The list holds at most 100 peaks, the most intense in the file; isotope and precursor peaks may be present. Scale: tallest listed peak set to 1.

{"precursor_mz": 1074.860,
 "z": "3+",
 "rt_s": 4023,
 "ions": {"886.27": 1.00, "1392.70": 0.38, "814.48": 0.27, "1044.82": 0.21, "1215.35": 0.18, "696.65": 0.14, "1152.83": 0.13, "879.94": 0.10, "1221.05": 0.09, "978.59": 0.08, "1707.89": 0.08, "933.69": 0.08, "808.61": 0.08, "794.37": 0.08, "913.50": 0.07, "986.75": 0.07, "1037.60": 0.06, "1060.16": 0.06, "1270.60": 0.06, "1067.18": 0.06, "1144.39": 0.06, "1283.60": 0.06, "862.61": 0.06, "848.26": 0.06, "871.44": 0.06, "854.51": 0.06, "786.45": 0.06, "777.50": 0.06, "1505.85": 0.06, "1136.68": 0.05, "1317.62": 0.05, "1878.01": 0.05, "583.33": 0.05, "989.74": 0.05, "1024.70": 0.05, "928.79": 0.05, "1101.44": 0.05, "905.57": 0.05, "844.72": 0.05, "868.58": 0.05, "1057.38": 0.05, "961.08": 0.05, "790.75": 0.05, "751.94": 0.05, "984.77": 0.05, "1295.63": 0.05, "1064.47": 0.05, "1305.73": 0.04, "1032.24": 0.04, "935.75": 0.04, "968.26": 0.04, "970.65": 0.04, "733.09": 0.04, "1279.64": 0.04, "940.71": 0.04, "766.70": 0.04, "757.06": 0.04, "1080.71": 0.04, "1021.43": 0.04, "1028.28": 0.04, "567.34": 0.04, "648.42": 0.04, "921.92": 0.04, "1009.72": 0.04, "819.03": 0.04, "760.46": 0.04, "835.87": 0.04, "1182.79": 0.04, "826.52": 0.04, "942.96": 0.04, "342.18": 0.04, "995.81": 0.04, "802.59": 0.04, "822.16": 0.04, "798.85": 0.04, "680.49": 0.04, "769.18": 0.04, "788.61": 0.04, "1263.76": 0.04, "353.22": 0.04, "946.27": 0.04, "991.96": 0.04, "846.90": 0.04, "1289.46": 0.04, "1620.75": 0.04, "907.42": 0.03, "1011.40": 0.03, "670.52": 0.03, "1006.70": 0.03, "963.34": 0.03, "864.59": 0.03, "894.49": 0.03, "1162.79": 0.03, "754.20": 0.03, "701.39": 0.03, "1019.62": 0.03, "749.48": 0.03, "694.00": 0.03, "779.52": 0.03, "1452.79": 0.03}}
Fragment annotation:
567.34	y4
680.49	y5
696.65	y19+++ or y12++
794.37	b6
808.61	y6
854.51	y15++
886.27	b24+++
1044.82	y19++
1215.35	y22++
1295.63	y11
1392.70	y12
1505.85	y13
1620.75	y14
1707.89	y15
1878.01	y17
Best hit: VYC(cam)ENQPMLPIGLSDIPGEAMVKLYC(cam)PK (confident, 99%)
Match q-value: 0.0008; Source protein: Casein kinase II subunit beta (CSNK2B, A0A6J0SCQ0); Protein positions: 112-139; Protein's organism: Pogona vitticeps; Order not fixed by the main ion series: V1-Q6, P7-L9, P10-I11, G12-L13, G18-V22, Y25-K28

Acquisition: The biological material was derived from Pogona vitticeps. enzyme=trypsin. For these measurements the instrument was Orbitrap Fusion Lumos. MS2 resolution: low (0.5 m/z tolerance).